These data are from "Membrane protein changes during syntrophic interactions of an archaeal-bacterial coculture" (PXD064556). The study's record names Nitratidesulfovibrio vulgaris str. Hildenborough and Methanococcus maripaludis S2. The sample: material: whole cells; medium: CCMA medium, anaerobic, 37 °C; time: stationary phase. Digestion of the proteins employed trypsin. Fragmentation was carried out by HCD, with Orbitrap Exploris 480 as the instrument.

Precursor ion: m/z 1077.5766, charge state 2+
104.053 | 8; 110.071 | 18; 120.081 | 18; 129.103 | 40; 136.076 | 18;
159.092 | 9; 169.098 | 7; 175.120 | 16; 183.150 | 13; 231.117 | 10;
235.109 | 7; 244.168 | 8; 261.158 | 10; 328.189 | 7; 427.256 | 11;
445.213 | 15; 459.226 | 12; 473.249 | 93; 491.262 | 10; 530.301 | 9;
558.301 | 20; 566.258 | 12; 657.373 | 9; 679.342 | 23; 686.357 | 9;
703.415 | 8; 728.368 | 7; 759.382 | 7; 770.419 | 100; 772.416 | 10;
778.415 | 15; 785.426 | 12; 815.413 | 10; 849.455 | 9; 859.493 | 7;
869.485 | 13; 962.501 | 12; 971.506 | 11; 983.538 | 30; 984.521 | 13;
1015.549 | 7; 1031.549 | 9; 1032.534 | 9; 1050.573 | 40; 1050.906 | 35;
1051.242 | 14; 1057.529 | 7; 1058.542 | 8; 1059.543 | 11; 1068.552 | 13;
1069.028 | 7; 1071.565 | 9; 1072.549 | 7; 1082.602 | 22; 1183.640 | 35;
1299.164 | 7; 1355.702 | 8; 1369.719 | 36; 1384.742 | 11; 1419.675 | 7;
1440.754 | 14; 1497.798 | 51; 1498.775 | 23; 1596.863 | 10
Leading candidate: MVVDLVGAWTVNVPTVPSNR
Certainty: very strong
Modified residues: none
Molecular formula: C96H156N26O28S
Intensity explained: 54%
Bond coverage: 13 of 19
Protein: Conserved domain protein (DVU_2326, Q729M4)
Species: Nitratidesulfovibrio vulgaris
Measured neutral mass: 2153.139 Da
Order not fixed by the main ion series: M1-V2, V3-D4, P14-V16, P17-N19
Peaks accounted for: 175.120 y1, 473.249 y4, 770.419 y7, 869.485 y8, 983.538 y9, 1082.602 y10, 1183.640 y11, 1369.719 y12, 1440.754 y13, 1497.798 y14, 1596.863 y15, 962.501 y18^2, 231.117 b2, 445.213 b4, 558.301 b5, 657.373 b6, 785.426 b8, 971.506 b9, 1072.549 b10, 1384.742 b13, 530.301 a5, 1068.552 precursor-H2O^2, 328.189 int(VDL), 427.256 int(VVDL), 104.053 immonium M, 159.092 immonium W